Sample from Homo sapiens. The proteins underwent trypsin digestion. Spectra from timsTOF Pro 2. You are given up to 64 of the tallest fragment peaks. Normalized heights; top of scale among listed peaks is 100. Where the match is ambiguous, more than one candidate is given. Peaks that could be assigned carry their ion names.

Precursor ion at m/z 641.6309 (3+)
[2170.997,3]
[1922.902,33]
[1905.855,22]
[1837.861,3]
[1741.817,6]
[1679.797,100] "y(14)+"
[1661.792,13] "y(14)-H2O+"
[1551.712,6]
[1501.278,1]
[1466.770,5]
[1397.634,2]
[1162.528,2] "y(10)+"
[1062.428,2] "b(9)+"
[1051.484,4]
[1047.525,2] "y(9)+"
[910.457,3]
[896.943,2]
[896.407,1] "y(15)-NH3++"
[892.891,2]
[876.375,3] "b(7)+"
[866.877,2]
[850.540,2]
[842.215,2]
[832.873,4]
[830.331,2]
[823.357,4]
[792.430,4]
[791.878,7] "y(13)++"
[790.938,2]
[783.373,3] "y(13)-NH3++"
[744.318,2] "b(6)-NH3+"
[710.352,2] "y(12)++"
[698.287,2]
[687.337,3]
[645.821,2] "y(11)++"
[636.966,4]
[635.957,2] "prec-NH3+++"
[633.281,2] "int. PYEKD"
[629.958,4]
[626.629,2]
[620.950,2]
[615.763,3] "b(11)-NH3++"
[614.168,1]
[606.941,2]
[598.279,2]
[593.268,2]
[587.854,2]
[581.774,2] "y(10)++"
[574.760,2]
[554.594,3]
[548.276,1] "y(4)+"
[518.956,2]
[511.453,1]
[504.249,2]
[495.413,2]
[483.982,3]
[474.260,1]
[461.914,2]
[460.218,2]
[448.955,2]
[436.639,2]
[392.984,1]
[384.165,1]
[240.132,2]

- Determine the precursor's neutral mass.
  Neutral mass = 3 × (m/z − 1.00728) = 1921.871 Da.

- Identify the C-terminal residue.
  Lysine, i.e. K.

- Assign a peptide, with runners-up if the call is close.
  NEPYEKDGEKGQYTHK (near certain, 99%)

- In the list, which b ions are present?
  b7 and b9.

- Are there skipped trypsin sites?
  Count: 2. Location: after K6 and K10.

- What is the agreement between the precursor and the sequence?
  The error is -5.1 ppm relative to the theoretical m/z of 641.6341.